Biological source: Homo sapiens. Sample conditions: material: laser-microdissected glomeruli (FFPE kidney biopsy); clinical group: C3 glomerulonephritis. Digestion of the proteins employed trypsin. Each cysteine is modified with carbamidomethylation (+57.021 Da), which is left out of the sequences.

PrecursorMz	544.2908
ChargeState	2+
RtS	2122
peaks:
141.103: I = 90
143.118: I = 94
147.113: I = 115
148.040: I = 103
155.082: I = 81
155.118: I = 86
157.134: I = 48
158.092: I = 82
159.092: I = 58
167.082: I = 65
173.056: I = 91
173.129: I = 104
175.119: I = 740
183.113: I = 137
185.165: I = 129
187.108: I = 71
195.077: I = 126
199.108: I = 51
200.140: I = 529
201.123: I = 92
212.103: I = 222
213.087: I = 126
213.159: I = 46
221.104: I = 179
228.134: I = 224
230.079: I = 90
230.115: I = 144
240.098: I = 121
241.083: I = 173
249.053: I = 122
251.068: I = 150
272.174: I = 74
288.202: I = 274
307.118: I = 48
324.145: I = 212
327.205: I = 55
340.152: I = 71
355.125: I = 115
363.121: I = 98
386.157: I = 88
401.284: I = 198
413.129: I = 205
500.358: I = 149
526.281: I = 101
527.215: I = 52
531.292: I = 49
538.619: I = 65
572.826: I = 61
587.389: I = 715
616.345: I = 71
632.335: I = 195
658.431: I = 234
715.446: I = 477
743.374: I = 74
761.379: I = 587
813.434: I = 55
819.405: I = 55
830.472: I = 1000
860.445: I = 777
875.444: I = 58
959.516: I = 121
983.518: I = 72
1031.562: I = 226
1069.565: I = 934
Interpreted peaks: y1 +R 175.119 | y5 632.335 | y6 +E 761.379 | y7 +V 860.445 | b2 +NL 228.134 | b3 +V 327.205 | y1-NH3 158.092 | y6-H2O 743.374 | a2 200.140
Hits: {"NLVESELQR": 0.98}
Modified residues: none
Monoisotopic mass: 1086.5669 Da
Cleavages seen: 4 of 8
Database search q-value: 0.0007
Taxon: Homo sapiens
Residues the ladder does not order: N1-L2, S5-Q8